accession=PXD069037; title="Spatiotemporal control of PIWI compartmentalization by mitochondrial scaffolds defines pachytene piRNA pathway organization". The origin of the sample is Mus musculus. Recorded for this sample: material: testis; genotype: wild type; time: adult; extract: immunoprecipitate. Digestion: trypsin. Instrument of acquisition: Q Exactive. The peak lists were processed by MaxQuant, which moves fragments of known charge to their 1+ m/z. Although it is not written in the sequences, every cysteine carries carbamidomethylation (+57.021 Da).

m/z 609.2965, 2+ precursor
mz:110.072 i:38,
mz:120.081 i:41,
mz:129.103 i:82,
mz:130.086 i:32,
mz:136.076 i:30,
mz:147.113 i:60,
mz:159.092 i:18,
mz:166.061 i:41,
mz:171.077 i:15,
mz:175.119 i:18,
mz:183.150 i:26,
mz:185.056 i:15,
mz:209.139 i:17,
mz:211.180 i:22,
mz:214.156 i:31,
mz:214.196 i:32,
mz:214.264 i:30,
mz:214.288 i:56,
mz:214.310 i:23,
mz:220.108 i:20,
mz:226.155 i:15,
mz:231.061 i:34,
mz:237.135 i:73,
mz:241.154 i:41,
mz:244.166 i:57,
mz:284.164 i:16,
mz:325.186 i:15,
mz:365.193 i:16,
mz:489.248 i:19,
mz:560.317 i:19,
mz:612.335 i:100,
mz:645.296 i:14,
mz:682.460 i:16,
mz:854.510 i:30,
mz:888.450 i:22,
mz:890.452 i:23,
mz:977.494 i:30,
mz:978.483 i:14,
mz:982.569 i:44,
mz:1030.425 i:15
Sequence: DDVDWNKTPK (likely)
Peak assignments:
mz:110.072 i:38 ann:?,
mz:120.081 i:41 ann:?,
mz:129.103 i:82 ann:y1-H2O,
mz:130.086 i:32 ann:y1-NH3,
mz:136.076 i:30 ann:?,
mz:147.113 i:60 ann:y1,
mz:159.092 i:18 ann:imm W,
mz:166.061 i:41 ann:?,
mz:171.077 i:15 ann:?,
mz:175.119 i:18 ann:?,
mz:183.150 i:26 ann:?,
mz:185.056 i:15 ann:?,
mz:209.139 i:17 ann:?,
mz:211.180 i:22 ann:?,
mz:214.156 i:31 ann:?,
mz:214.196 i:32 ann:?,
mz:214.264 i:30 ann:?,
mz:214.288 i:56 ann:?,
mz:214.310 i:23 ann:?,
mz:220.108 i:20 ann:?,
mz:226.155 i:15 ann:y2-H2O,
mz:231.061 i:34 ann:b2,
mz:237.135 i:73 ann:?,
mz:241.154 i:41 ann:?,
mz:244.166 i:57 ann:y2,
mz:284.164 i:16 ann:?,
mz:325.186 i:15 ann:?,
mz:365.193 i:16 ann:?,
mz:489.248 i:19 ann:?,
mz:560.317 i:19 ann:?,
mz:612.335 i:100 ann:?,
mz:645.296 i:14 ann:?,
mz:682.460 i:16 ann:?,
mz:854.510 i:30 ann:?,
mz:888.450 i:22 ann:y7,
mz:890.452 i:23 ann:?,
mz:977.494 i:30 ann:?,
mz:978.483 i:14 ann:?,
mz:982.569 i:44 ann:?,
mz:1030.425 i:15 ann:?